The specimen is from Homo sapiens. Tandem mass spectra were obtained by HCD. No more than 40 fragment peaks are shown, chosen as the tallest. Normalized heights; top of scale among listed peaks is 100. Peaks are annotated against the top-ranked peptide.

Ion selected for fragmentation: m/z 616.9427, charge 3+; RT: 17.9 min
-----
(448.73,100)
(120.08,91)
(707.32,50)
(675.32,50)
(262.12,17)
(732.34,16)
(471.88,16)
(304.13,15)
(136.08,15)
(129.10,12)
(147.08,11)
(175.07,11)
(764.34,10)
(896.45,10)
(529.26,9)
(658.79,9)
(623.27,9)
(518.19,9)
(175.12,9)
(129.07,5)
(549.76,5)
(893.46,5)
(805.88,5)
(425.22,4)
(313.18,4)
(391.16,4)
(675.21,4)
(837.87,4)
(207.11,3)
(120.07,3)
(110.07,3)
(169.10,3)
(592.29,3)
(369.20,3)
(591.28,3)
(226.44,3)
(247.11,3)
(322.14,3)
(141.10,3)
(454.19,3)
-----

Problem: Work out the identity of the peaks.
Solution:
m/z 448.73: y7^2+
m/z 120.08: F immonium
m/z 707.32: y12^2+
m/z 675.32: y12-CH4SO^2+
m/z 262.12: int(FN)
m/z 732.34: y13-CH4SO^2+
m/z 304.13: b3-H2O
m/z 147.08: a2
m/z 175.07: b2
m/z 764.34: y13^2+
m/z 896.45: y7
m/z 529.26: y4
m/z 658.79: y11^2+
m/z 623.27: y10^2+
m/z 518.19: int(PAM(+15.99)SD)
m/z 175.12: y1
m/z 549.76: y9^2+
m/z 169.10: int(PA)
m/z 591.28: y10-CH4SO^2+
m/z 322.14: b3
m/z 141.10: int(PA-CO)

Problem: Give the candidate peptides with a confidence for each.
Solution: SSFNPAM(+15.99)SDPNRPPC(+57.02)R (prob. 99%)

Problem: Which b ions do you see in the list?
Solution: b2 and b3.

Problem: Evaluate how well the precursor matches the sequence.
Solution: From the calculated m/z, 616.9420, an error of +1.1 ppm follows.

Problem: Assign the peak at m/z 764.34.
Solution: The peak at m/z 764.34 belongs to y13^2+, i.e. the last 13 residues (NPAMSDPNRPPCR), charge 2+.